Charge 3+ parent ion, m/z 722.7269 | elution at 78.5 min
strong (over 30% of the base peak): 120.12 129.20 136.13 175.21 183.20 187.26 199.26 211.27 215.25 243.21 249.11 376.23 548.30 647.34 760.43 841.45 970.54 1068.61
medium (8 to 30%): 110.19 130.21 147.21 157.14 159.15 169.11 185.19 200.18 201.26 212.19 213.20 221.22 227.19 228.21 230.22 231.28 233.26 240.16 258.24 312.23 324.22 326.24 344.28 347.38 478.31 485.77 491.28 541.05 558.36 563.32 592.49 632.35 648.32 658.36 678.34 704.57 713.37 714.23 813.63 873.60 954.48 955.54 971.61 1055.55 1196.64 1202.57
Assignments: 175.21 (y1 +R), 376.23 (y3 +NS), 491.28 (y4 +D), 548.30 (y5 +G), 647.34 (y6 +V), 324.22 (y6^2), 760.43 (y7 +I), 873.60 (y8 +L), 970.54 (y9 +P), 485.77 (y9^2), 249.11 (b2 +FT), 478.31 (b9^2), 1068.61 (b10 +I), 1196.64 (b11 +Q), 157.14 (y1-18), 344.28 (b3-18), 221.22 (a2), 110.19 (imm H), 120.12 (imm F), 648.32 (y6 isotope), 971.61 (y9 isotope)
ID: FTLLNAHSAIQPLIVGDNSR, confident, 99%
Theoretical neutral mass: 2165.1593 Da
Precursor mass error: -0.2 ppm
Bond coverage: 11 of 19
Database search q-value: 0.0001
Observed mass: 2165.159 Da
Stretches of unproven order: F1-T2, L3-A9, N18-S19

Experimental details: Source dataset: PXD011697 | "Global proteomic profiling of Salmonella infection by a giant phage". Sample from Salmonella phage SPN3US. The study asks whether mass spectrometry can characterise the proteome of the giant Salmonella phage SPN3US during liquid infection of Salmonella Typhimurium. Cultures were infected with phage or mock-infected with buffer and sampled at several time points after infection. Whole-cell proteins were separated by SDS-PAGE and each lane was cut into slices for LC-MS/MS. Recorded for this sample: material: cells; medium: M9CA medium with glucose. Digested with trypsin. Spectrometer: Orbitrap Fusion Lumos. The fragment scans are low resolution (about ±0.5 m/z).